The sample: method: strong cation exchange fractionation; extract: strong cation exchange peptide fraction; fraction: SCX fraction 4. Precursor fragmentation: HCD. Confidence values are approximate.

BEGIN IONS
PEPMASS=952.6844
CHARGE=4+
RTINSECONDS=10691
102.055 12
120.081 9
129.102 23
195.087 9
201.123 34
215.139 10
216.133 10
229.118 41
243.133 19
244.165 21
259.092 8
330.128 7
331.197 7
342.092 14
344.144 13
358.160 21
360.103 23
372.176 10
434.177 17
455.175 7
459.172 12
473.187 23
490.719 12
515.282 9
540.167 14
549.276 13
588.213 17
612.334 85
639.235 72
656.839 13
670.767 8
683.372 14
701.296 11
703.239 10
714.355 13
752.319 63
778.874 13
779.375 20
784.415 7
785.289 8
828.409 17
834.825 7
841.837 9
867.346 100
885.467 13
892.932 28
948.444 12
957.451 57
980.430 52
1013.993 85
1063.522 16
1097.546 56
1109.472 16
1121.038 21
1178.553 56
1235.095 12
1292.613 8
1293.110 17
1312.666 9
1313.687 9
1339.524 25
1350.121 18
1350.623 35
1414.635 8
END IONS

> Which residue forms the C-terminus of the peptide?
K (lysine).

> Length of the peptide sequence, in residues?
Number of residues: 35.

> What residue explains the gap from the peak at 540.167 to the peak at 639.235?
It works out to 99.068, which fits valine (V) (residue mass 99.068).

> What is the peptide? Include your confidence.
{"GHDDDVIDIEDDLDDVIEEVEDSKPDTTAPPSSPK": "firm"}

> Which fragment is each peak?
102.055 [immonium E], 129.102 [y1-H2O], 195.087 [b2], 201.123 [internal ID-CO], 215.139 [internal IE-CO], 216.133 [internal SK], 229.118 [internal ID], 243.133 [internal IE], 244.165 [y2], 259.092 [internal EE], 330.128 [internal DDV], 331.197 [y3], 342.092 [internal EDD-H2O], 344.144 [internal DDL], 358.160 [internal DIE], 360.103 [internal EDD], 372.176 [internal IEE], 434.177 [b8^2], 459.172 [internal DDLD], 473.187 [internal DIED], 490.719 [b9^2], 515.282 [y5], 540.167 [b5], 549.276 [y11^2], 612.334 [y6], 639.235 [b6], 656.839 [y13^2], 683.372 [y7], 714.355 [y14^2], 752.319 [b7], 778.874 [y15^2], 779.375 [y15^2 iso1], 784.415 [y8], 828.409 [y16^2], 841.837 [b15^2], 867.346 [b8], 885.467 [y9], 892.932 [y17^2], 957.451 [y18^2], 980.430 [b9], 1013.993 [y19^2], 1063.522 [y20^2], 1097.546 [y11], 1109.472 [b10], 1121.038 [y21^2], 1178.553 [y22^2], 1235.095 [y23^2], 1292.613 [y24^2], 1293.110 [y24^2 iso1], 1312.666 [y13], 1339.524 [b12], 1350.121 [y25^2], 1350.623 [y25^2 iso1], 1414.635 [y26^2]

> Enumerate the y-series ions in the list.
y2, y3, y5, y6, y7, y8, y9, y11, y13, y14, y15, y16, y17, y18, y19, y20, y21, y22, y23, y24, y25 and y26.